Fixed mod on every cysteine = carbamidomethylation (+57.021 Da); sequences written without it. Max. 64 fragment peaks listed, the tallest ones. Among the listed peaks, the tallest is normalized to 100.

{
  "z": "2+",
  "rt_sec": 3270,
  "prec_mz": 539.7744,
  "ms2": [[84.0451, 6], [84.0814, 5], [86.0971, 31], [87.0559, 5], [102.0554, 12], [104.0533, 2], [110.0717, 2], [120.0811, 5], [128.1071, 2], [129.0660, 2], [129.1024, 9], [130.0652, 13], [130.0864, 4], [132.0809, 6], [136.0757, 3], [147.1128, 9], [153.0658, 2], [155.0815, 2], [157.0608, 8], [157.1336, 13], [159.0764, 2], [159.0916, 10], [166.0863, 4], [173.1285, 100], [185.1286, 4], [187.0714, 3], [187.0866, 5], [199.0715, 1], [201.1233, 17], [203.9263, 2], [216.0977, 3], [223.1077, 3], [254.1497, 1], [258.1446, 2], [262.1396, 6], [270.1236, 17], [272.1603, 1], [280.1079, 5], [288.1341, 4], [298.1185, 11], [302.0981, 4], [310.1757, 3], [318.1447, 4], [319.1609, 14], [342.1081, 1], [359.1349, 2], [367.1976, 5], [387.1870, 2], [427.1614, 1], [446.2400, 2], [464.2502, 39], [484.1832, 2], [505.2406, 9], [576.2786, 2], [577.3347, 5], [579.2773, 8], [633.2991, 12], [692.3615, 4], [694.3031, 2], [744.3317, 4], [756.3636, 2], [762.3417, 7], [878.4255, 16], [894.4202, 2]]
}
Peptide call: SLGEDIPGYK [near certain]
Modifications: none; Calculated mass: 1077.5342 Da; Mass error: +0.0 ppm; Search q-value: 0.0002
Fragment ions: {"84.0451": "imm. E-H2O", "84.0814": "imm. K-NH3", "86.0971": "imm. L/I", "102.0554": "imm. E", "129.1024": "y1-H2O", "130.0864": "y1-NH3", "136.0757": "imm. Y", "147.1128": "y1", "155.0815": "internal PG", "159.0764": "internal GE-CO", "173.1285": "a2", "187.0714": "internal GE", "201.1233": "b2", "258.1446": "b3", "302.0981": "internal GED", "310.1757": "y2", "318.1447": "internal PGY", "367.1976": "y3", "387.1870": "b4", "446.2400": "y4-H2O", "464.2502": "y4", "577.3347": "y5", "692.3615": "y6", "878.4255": "y8"}
Likely interfering peptide: EWEGAWGDK, charge 2, m/z 539.24; its peaks: y2 262.1396, y3 319.1609, y4 505.2406, y5 576.2786, y6 633.2991, y7 762.3417

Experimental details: The sample was digested using trypsin. The instrument was Q Exactive.